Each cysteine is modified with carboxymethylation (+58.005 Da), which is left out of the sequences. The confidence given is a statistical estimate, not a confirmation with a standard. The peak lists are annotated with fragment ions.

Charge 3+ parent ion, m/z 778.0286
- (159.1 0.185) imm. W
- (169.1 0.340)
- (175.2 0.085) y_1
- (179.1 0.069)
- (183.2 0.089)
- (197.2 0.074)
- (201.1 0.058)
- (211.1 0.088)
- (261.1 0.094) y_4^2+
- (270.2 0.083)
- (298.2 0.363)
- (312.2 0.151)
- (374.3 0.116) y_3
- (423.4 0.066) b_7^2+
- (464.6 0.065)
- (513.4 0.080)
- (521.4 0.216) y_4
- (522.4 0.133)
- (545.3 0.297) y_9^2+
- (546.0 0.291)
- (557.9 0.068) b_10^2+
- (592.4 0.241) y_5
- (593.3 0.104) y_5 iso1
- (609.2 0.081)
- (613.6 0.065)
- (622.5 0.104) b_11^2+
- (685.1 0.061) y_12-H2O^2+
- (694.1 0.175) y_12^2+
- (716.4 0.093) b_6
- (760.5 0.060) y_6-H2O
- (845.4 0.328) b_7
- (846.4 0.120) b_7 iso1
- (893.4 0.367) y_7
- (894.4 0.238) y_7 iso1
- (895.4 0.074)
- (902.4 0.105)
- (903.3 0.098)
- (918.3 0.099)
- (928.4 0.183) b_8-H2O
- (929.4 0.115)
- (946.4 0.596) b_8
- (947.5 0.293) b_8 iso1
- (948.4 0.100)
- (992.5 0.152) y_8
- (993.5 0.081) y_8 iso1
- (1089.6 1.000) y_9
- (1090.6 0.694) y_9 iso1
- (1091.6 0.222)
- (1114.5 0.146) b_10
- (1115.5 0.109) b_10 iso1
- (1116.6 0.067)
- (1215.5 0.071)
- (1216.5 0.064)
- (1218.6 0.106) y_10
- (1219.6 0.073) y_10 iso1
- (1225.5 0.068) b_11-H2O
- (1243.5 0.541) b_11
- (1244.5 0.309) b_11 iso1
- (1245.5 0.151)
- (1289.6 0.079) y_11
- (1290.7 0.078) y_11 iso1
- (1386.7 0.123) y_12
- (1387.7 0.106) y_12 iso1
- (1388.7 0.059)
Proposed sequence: ERTPCAETPAEPVDWAFAQR
Assignment confidence: 99%
Modified residues: only the fixed ones
Molecular formula: C101H150N28O34S
Calculated monoisotopic mass: 2331.0590 Da
Matched intensity: 70%
Cleavages seen: 12 of 19
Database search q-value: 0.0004
Protein: Kinesin-like protein KIF1A (Kif1a, P33173)
Taxon: Mus musculus
Order taken from the database: E1-A6, D14-W15, A18-Q19

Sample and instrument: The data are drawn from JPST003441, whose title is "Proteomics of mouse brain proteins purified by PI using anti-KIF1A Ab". The sample was obtained from Mus musculus. The study aims to identify proteins that interact with the motor protein KIF1A in mouse brain. Brain proteins were immunoprecipitated with an anti-KIF1A antibody on Protein G and the eluate analysed by LC-MS/MS; only one run is deposited and there is no control pull-down. Experimental condition: material: brain; treatment: pull-down with anti-KIF1A antibody. Proteolytic enzyme: trypsin. These are HCD spectra acquired on Orbitrap Fusion Lumos. Fragment m/z values are accurate only to about 0.5.